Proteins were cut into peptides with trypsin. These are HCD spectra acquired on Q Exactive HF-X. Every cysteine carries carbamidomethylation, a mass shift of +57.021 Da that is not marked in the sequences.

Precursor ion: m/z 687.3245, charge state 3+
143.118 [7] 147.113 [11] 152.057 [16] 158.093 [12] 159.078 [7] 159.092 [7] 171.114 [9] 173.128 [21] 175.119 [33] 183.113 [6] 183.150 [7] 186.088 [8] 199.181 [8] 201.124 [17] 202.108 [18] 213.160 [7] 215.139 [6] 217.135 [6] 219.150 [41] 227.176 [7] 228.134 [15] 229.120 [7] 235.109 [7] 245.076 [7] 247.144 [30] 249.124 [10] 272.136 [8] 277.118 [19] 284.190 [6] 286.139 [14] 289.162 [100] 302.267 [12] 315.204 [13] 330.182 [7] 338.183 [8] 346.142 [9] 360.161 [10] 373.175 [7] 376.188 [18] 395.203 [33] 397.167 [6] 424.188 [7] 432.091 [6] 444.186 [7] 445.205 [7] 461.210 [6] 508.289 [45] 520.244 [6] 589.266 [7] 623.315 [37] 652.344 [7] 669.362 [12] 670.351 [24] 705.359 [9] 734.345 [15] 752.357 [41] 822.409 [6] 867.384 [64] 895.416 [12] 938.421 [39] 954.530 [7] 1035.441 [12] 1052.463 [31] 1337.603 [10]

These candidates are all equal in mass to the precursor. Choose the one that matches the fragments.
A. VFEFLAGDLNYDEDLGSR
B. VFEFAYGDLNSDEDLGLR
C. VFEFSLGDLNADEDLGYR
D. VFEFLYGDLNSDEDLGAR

Answer: C, VFEFSLGDLNADEDLGYR.

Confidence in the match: 0.99
Explained peaks: {"867.38": "y7", "508.29": "y4", "752.36": "y6", "219.15": "a2", "938.42": "y8", "623.32": "y5", "175.12": "y1", "395.20": "y3", "1052.46": "y9", "247.14": "b2", "173.13": "int. SL-CO", "277.12": "int. FE", "376.19": "b3", "201.12": "int. SL", "228.13": "int. LN", "734.35": "y6-H2O", "286.14": "int. LGD", "158.09": "y1-NH3", "1035.44": "y9-NH3", "895.42": "b8", "1337.60": "y12", "249.12": "int. FE-CO", "705.36": "b6-H2O", "171.11": "int. LG", "338.18": "y2", "186.09": "int. NA", "424.19": "int. FEF", "245.08": "int. DE", "143.12": "int. LG-CO", "235.11": "int. FS", "229.12": "int. DL", "183.11": "int. SL-H2O"}